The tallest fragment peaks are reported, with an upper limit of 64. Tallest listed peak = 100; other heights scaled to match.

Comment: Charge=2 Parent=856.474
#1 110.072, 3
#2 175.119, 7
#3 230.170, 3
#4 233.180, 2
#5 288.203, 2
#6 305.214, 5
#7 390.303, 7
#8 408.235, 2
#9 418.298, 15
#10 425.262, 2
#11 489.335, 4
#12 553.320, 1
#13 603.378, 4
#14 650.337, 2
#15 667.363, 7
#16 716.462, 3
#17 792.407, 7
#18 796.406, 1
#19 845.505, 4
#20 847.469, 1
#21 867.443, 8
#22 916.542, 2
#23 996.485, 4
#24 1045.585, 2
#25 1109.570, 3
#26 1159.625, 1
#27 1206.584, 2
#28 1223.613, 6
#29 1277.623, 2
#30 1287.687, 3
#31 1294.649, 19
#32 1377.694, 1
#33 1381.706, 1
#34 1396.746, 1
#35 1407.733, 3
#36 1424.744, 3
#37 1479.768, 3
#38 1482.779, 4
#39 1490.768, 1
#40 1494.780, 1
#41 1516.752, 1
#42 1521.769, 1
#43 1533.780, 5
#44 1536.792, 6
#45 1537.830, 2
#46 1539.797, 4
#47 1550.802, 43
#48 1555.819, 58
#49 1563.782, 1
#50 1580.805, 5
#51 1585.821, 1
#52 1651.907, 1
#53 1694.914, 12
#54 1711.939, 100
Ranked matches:
1) [TMTpro]-IANLEAENQHLR (0.99)
Mods: a TMTpro tag on the N-terminus
Theoretical neutral mass: 1710.9338 Da
Cleavages seen: 11 of 11
Protein match: Elongation factor 1-delta (EEF1D, A0A9F5ITG7)
Measured neutral mass: 1710.933 Da
Order taken from the database: none
Assignments:
175.12	y1
288.20	y2
425.26	y3
553.32	y4
667.36	y5
796.41	y6
867.44	y7
996.49	y8
1109.57	y9
1223.61	y10
1294.65	y11
418.30	b1
489.34	b2
603.38	b3
716.46	b4
845.51	b5
916.54	b6
1045.59	b7
1159.63	b8
1287.69	b9
1424.74	b10
1537.83	b11
408.24	y3-NH3
650.34	y5-NH3
1206.58	y10-NH3
1277.62	y11-NH3
390.30	a1
1396.75	a10
847.47	prec-H2O++
1711.94	prec
110.07	Imm-H
305.21	tag ion

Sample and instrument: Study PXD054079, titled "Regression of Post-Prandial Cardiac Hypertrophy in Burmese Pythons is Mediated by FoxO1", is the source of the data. The sample under study is from Python bivittatus. The sample: material: heart ventricle tissue; mixed: pooled feeding timepoints (TMT multiplex). Digestion enzyme: trypsin. Which instrument? Q Exactive HF-X. The software merged each recognised isotope cluster into one peak at charge 1.